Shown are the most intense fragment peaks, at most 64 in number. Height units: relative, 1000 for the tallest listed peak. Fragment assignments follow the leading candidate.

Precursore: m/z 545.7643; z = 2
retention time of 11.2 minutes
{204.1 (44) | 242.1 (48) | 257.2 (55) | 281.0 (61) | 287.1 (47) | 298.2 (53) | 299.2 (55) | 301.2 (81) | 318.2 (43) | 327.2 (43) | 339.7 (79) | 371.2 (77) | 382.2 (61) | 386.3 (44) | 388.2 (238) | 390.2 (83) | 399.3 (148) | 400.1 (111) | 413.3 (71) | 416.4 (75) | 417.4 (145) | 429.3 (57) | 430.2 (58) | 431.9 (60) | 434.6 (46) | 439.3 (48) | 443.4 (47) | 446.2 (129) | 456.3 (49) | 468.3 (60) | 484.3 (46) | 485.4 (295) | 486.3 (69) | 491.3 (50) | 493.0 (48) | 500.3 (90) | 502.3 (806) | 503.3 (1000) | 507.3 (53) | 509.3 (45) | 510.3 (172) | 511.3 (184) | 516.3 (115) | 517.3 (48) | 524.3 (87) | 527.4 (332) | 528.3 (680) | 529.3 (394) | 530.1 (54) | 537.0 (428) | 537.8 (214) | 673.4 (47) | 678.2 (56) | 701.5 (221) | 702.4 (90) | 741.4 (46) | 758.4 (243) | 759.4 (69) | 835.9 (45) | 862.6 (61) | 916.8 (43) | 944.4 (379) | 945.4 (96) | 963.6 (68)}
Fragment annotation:
mz,ion
390.2,y3
678.2,y6
299.2,b3
413.3,b4
701.5,b7
758.4,b8
944.4,b9
500.3,y5-H2O
741.4,b8-NH3
673.4,a7
537.0,p-H2O(2+)
702.4,b7 iso1
759.4,b8 iso1
945.4,b9 iso1
Proposed sequence: RAANC(+57.02)GAGWK
Chance of being right: 98%
PTMs: carbamidomethylation on C5; Chemical formula: C45H71N17O13S; Calculated mass: 1089.5138 Da; Cleavages seen: 5 of 9; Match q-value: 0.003; Residues whose order the peaks leave open: R1-A3, C5-A7

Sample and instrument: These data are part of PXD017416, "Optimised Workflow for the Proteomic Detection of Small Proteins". The analysed material came from Bacillus subtilis subsp. subtilis str. 168. Digest: trypsin. Fragmentation used: CID. Fragment tolerance: 0.5 m/z.